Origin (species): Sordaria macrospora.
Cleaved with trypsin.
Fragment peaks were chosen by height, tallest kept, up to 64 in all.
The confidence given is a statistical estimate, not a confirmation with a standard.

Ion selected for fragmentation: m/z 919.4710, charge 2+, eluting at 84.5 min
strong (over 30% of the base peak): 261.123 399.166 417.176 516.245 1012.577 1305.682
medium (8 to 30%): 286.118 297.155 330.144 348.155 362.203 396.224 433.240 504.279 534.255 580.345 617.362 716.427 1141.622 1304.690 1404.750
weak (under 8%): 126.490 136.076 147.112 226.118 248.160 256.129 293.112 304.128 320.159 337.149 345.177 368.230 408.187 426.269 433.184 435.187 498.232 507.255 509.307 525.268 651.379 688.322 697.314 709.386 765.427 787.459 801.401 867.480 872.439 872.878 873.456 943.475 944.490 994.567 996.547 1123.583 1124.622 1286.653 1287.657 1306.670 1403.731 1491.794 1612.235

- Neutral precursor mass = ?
  Applying (m/z − 1.00728) × 2 yields 1836.927 Da.

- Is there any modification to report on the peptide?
  Yes, this peptide has acetylation on the N-terminus.

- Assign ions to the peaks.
  y1 147.112
y2 248.160
y3 362.203
y4 433.240
y5 504.279
y6 617.362
y7 716.427
y8 787.459
y10 1012.577
y11 1141.622
y12 1304.690
b2 261.123
b3 348.155
b4 435.187
b5 534.255
b6 697.314
y3-NH3 345.177
y10-H2O 994.567
y12-NH3 1287.657
b3-H2O 330.144
b4-H2O 417.176
b5-H2O 516.245
a3 320.159
internal-PQ 226.118
internal-YE 293.112
internal-PQA 297.155
internal-PQAV 396.224
internal-PQAVL 509.307
internal-PQAVLA 580.345
imm Y 136.076

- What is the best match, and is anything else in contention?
  1) (ac)-AFSSVYEPQAVLAANTK [0.99]

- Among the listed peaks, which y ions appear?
  y1, y2, y3, y4, y5, y6, y7, y8, y10, y11 and y12.

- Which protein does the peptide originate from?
  Uncharacterized protein (SMACR_03547, A0A8S9A658), residues 2 to 18.

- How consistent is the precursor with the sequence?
  The deviation from the calculated m/z of 919.4702 is +0.9 ppm.